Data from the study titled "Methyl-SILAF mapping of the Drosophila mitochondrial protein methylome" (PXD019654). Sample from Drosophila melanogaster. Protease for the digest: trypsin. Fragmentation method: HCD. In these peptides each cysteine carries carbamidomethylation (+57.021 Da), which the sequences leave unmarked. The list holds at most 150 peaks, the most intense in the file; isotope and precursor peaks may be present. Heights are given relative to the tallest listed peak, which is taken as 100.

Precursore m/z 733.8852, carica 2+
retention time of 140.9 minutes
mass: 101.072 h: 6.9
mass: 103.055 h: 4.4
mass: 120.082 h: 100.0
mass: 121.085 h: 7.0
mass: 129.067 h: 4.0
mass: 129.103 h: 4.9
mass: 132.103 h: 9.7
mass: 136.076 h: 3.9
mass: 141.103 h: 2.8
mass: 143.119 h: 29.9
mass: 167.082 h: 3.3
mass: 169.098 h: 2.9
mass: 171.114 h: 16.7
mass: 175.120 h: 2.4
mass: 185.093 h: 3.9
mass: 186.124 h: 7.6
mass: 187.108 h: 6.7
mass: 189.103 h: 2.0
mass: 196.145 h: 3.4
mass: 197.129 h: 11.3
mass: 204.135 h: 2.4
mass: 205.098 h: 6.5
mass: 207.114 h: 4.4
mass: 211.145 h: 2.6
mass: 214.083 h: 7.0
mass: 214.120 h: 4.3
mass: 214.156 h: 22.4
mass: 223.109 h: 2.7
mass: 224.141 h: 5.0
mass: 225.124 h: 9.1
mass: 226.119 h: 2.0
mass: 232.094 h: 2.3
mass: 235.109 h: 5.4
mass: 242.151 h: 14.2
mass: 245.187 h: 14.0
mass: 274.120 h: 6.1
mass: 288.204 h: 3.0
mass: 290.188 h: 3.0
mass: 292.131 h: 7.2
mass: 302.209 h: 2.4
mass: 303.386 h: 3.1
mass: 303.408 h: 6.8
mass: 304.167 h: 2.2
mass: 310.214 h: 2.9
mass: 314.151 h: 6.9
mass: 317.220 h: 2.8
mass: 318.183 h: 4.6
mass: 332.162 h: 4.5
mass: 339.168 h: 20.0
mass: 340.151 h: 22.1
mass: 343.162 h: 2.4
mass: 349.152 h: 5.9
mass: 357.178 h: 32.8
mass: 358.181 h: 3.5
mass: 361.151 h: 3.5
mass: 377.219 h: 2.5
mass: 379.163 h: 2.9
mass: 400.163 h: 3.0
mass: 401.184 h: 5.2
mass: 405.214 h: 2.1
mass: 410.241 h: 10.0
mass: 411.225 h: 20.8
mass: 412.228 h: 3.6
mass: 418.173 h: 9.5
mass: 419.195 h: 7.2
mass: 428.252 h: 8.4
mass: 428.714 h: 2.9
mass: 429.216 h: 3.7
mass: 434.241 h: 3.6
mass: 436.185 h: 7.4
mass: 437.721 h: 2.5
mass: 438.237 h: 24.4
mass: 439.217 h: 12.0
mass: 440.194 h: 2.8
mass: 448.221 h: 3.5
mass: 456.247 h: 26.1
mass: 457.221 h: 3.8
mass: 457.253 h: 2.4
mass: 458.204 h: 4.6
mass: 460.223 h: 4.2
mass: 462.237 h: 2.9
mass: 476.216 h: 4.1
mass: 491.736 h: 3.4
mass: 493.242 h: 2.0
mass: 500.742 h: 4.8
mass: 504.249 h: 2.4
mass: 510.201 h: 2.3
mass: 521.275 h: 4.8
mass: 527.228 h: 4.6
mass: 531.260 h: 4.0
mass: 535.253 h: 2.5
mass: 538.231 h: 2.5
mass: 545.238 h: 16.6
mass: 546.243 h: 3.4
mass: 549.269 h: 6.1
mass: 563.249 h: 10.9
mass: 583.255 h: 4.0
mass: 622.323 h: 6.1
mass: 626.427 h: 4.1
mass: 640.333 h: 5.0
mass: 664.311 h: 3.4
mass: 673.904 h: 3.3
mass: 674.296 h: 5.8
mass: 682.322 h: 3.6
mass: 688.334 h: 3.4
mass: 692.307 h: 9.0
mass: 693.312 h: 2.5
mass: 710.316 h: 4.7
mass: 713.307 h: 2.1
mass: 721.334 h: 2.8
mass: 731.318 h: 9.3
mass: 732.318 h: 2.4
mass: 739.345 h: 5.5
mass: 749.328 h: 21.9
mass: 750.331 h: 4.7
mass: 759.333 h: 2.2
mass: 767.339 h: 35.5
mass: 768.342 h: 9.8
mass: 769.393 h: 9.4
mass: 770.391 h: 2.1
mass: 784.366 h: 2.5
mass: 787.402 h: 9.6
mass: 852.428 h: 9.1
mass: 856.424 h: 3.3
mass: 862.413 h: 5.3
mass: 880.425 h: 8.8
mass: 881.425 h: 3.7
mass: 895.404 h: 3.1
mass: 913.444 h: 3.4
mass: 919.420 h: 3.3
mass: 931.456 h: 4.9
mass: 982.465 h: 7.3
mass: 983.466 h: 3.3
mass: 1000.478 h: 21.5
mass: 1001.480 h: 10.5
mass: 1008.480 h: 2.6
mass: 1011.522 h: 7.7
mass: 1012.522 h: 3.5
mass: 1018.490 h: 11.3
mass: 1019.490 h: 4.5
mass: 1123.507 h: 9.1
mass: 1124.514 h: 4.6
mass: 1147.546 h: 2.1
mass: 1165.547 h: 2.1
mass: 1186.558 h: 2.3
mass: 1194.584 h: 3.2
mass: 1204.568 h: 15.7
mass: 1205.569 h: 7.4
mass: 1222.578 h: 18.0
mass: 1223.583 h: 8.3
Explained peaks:
y1 +L	132.10
y2 +I	245.19
y3 +G	302.21
y10	1011.52
b2 +QI	242.15
b3 +D	357.18
b4 +V	456.25
b6 +PS	640.33
b7 +F	787.40
b9 +SG	931.46
b10 +S	1018.49
b12 +FG	1222.58
b2-H2O	224.14
b2-NH3	225.12
b3-H2O	339.17
b3-NH3	340.15
b4-H2O	438.24
b4-NH3	439.22
b6-H2O	622.32
b7-H2O	769.39
b8-H2O	856.42
b9-H2O	913.44
b10-H2O	1000.48
b11-H2O	1147.55
b12-H2O	1204.57
a1	101.07
a2	214.16
a4	428.25
a12	1194.58
internal GI-CO	143.12
internal PS-H2O	167.08
internal GI	171.11
internal PS	185.09
internal VP	197.13
internal FG	205.10
internal SF-CO	207.11
internal SGS-H2O	214.08
internal SGS	232.09
internal SF	235.11
internal FSG-H2O	274.12
internal FSG	292.13
internal PSF-H2O	314.15
internal FGI	318.18
internal PSF	332.16
internal GSFG	349.15
internal SFSG	379.16
internal SFGI	405.21
internal PSFS	419.20
internal PSFSG	476.22
internal PSFSGS	563.25
Imm-F	120.08
Imm-F M+1	121.09
b3 M+1	358.18
b4 M+1	457.25
b7-H2O M+1	770.39
b10-H2O M+1	1001.48
y10 M+1	1012.52
b10 M+1	1019.49
b12-H2O M+1	1205.57
b12 M+1	1223.58
Sequence: QIDVPSFSGSFGIL (almost certain, 99%)
PTMs: none
Molecular formula: C68H103N15O21
Calculated monoisotopic mass: 1465.7453 Da
Mass error: +7.2 ppm
Explained intensity: 59%
Backbone bonds with an ion: 10 of 13
Neutral mass: 1465.756 Da
Termini: one end was not made by the enzyme
Order not shown by the fragments: Q1-I2, P5-S6, S8-G9